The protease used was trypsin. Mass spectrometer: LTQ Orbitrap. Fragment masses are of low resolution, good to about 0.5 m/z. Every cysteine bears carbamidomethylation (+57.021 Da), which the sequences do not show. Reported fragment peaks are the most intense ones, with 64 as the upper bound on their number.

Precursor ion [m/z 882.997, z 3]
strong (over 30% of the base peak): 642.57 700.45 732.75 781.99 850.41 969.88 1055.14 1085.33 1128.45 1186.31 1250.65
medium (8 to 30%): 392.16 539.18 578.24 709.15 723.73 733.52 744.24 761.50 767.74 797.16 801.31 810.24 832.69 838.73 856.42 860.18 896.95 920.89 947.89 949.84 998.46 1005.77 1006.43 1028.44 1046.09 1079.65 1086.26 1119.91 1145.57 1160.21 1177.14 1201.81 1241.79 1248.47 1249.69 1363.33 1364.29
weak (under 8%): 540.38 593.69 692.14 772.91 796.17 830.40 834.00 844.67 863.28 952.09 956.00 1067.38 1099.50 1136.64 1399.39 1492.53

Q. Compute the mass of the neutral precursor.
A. M = (m/z − 1.00728) × 3 = 2645.969 Da.

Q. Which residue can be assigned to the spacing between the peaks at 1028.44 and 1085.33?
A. The distance between the peaks is 56.89, which fits the residue mass of glycine (G), 57.02.

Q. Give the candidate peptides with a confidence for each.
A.
  VEEKEES(+79.97)DEEDYGGDFGLFDEE, 99%

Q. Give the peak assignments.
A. y3 = 392.16; y4 = 539.18; b9^2 = 578.24; b10-98^2 = 593.69; b10^2 = 642.57; b11^2 = 700.45; y6 = 709.15; b12-98^2 = 732.75; b6 = 744.24; b13-98^2 = 761.50; b12-18^2 = 772.91; b12^2 = 781.99; b13-18^2 = 801.31; b13^2 = 810.24; b14^2 = 838.73; precursor-98^3 = 850.41; y7 = 856.42; b16-98^2 = 920.89; b17-98^2 = 949.84; b16^2 = 969.88; b17^2 = 998.46; b18-98^2 = 1005.77; y9 = 1028.44; b18-18^2 = 1046.09; b18^2 = 1055.14; y10-18 = 1067.38; b19-98^2 = 1079.65; y10 = 1085.33; y10 isotope = 1086.26; b19^2 = 1128.45; y19^2 = 1145.57; b20-18^2 = 1177.14; b20^2 or b10-98 = 1186.31; y11 = 1248.47; b21^2 = 1250.65; y12 = 1363.33; y12 isotope = 1364.29; b11 = 1399.39; y13 = 1492.53

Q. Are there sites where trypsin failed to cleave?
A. The peptide has 1, after K4.